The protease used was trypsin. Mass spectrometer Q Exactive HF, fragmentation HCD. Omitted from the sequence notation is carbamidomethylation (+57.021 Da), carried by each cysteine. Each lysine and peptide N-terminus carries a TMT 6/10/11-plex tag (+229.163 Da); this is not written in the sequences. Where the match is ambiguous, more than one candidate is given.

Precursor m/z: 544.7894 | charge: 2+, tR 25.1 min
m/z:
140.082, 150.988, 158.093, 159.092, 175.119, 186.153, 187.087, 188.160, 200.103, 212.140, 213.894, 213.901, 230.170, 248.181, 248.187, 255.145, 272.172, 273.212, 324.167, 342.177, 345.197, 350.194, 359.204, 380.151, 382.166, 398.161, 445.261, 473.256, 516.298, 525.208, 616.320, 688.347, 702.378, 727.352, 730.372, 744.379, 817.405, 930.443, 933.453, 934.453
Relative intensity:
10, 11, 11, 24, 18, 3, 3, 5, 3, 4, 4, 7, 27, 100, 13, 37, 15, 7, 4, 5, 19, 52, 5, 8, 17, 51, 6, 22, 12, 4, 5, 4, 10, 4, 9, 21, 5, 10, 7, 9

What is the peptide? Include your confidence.
DQAWSPR
Posterior probability: 0.98
Alternatives: none

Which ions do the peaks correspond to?
| m/z | ion |
|---|---|
| 255.15 | y_2-NH3 |
| 230.17 | cleaved tag |
| 159.09 | imm W |
| 473.26 | b_2 |
| 744.38 | y_6 |
| 345.20 | b_1 |
| 175.12 | y_1 |
| 272.17 | y_2 |
| 516.30 | a_3 |
| 158.09 | y_1-NH3 |
| 702.38 | a_4 |
| 730.37 | b_4 |
| 445.26 | a_2 |
| 817.41 | b_5 |
| 342.18 | y_3-NH3 |
| 359.20 | y_3 |
| 616.32 | y_5 |
| 727.35 | y_6-NH3 |

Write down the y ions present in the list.
y1, y2, y3, y5 and y6.